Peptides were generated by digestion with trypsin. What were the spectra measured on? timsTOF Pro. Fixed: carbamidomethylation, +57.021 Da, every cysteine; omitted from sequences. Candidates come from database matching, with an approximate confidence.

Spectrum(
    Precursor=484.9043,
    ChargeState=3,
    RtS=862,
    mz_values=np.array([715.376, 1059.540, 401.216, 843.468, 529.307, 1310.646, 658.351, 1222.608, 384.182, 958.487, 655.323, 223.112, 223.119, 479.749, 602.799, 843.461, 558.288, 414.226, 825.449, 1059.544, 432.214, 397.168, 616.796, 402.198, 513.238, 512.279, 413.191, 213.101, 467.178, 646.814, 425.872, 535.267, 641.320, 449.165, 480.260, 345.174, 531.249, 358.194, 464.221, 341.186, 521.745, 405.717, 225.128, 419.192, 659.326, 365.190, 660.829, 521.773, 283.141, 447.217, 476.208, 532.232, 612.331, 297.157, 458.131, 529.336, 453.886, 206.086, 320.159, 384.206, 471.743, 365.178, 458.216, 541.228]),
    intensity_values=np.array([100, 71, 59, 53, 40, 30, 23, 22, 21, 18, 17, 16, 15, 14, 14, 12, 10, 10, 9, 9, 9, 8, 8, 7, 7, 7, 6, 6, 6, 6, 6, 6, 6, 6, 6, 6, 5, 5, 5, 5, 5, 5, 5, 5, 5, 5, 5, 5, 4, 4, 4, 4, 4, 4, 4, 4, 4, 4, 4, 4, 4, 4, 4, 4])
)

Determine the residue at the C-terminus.
It is arginine (R).

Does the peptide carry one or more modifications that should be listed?
Yes, the peptide is modified: acetylation on the N-terminus.

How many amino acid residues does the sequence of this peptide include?
A total of 12 residues.

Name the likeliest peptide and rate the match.
* (ac)-TSYTDKGEKPER [very high]

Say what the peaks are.
345.174  int. TDK
358.194  y6 2+
384.182  y3-NH3
401.216  y3
402.198  int. TDKG
467.178  int. SYTD
479.749  y8 2+
512.279  y4-NH3
529.307  y4
602.799  y10-H2O 2+
641.320  y5-NH3
646.814  y11-NH3 2+
655.323  y11 2+
658.351  y5
715.376  y6
825.449  y7-H2O
843.468  y7
958.487  y8
1059.544  y9
1222.608  y10

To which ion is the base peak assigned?
Peak m/z 715.376 -> y6: the last 6 residues (GEKPER), charge 1+.

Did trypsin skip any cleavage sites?
Missed after K6; count 1.

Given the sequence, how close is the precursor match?
We calculate m/z 484.9037, so the error is +1.3 ppm.

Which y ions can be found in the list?
y3, y4, y5, y6, y7, y8, y9, y10 and y11.